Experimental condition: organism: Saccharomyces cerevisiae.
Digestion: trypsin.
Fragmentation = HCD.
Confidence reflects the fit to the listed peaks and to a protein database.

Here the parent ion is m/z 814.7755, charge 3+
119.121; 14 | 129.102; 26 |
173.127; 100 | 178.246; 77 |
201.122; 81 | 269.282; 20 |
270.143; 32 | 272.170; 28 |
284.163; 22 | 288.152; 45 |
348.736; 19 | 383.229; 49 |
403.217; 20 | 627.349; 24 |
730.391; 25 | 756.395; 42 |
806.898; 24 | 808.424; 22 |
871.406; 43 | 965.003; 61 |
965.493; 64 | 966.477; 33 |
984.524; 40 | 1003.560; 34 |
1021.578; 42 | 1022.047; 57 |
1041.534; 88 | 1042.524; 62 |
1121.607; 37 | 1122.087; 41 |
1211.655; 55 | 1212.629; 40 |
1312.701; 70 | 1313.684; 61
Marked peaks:
- 272.170: y2
- 627.349: y5
- 756.395: y6
- 984.524: y8
- 1041.534: y9
- 1211.655: y11
- 1312.701: y12
- 965.003: y18(2+)
- 1121.607: y21(2+)
- 201.122: b2
- 288.152: b3
- 965.493: b19(2+)
- 1022.047: b20(2+)
- 270.143: b3-H2O
- 383.229: b4-H2O
- 173.127: a2
Interpretation: SLSLIAAHSHITGLGLDENLQPR
Confidence in the match: high
Molecular formula: C106H176N32O34
Error: +0.8 ppm
Intensity explained: 58%
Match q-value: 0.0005
Precursor neutral mass: 2441.305 Da